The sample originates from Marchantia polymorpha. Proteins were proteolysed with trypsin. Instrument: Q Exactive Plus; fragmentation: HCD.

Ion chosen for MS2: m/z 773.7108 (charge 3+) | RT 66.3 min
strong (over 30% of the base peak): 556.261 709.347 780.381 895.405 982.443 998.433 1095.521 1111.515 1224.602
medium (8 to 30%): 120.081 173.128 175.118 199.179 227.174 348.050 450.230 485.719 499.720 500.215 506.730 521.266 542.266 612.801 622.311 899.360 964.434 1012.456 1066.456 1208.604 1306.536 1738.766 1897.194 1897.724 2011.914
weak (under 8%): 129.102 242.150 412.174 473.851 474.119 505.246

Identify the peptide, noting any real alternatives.
VEAAHC[Carbamidomethyl]SSGVLILSDASTASTSR
How sure: 99%

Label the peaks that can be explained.
175.118	y1
199.179	int LI-CO
227.174	int LI
450.230	y4
499.720	b10^2+
521.266	y5
556.261	b11^2+
612.801	b12^2+
622.311	y6
709.347	y7
780.381	y8
895.405	y9
899.360	b9
964.434	y10-H2O
982.443	y10
998.433	b10
1095.521	y11
1111.515	b11
1208.604	y12
1224.602	b12